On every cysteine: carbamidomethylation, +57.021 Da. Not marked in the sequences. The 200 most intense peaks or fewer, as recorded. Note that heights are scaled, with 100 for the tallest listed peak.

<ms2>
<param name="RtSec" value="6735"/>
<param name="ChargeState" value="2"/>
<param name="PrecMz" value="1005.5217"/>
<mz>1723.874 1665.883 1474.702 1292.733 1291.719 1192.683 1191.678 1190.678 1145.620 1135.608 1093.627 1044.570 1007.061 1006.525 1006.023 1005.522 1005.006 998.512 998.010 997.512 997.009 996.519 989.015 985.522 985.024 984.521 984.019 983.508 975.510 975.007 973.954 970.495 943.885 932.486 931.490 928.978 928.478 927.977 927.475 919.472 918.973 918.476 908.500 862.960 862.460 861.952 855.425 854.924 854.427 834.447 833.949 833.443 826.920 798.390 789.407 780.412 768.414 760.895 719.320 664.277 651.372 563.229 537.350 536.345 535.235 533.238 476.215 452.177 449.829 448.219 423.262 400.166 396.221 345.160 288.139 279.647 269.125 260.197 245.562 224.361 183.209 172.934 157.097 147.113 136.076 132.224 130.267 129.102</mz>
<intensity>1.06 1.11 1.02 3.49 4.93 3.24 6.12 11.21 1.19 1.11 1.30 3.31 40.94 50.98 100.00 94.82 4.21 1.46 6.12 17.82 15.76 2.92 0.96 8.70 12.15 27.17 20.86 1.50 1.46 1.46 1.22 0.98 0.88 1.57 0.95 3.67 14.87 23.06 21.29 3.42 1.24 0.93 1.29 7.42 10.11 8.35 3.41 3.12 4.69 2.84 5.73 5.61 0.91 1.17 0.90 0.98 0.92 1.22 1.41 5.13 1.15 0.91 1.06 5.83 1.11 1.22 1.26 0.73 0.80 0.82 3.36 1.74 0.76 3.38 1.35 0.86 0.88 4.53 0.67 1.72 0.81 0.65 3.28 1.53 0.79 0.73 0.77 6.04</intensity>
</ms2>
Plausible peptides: {"[Carbamyl]-IMGPNYTPGKKEDLYLK": "99%"}
Modified residues: carbamylation on the N-terminus
Chemical formula: C91H144N22O27S
Calculated mass: 2009.0292 Da
Matched intensity: 73%
Cleavages seen: 13 of 16
From protein: Elongation factor 2 (EEF2, P13639)
Position in protein: 429-445
Species: Homo sapiens
Stretches of unproven order: P4-Y6, G9-K10
Peak annotations:
  129.102 a1+
  136.076 immonium Y
  147.113 y1+
  157.097 b1+
  260.197 y2+
  269.125 int GPN
  288.139 b2+
  345.160 b3+
  400.166 int MGPN
  423.262 y3+
  476.215 int PNYT
  536.345 y4+
  537.350 y4+ M+1
  651.372 y5+
  719.320 b6+
  780.412 y6+
  833.443 y14++
  833.949 y14++ M+1
  834.447 y14++ M+2
  861.952 y15++
  862.460 y15++ M+1
  862.960 y15++ M+2
  908.500 y7+
  918.476 y16-H2O++
  918.973 y16-NH3++
  927.475 y16++
  927.977 y16++ M+1
  928.478 y16++ M+2
  928.978 y16++ M+3
  996.519 precursor-H2O++
  997.009 precursor-NH3++
  997.512 precursor-NH3++ M+1
  998.010 precursor-NH3++ M+2
  998.512 precursor-NH3++ M+3
  1005.522 precursor++
  1006.023 precursor++ M+1
  1006.525 precursor++ M+2
  1093.627 y9+
  1190.678 y10+
  1191.678 y10+ M+1
  1192.683 y10+ M+2
  1291.719 y11+
  1292.733 y11+ M+1
  1474.702 b13+
  1665.883 y14+

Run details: The origin of the sample is Homo sapiens. The proteins underwent trypsin digestion. Fragmentation type: HCD.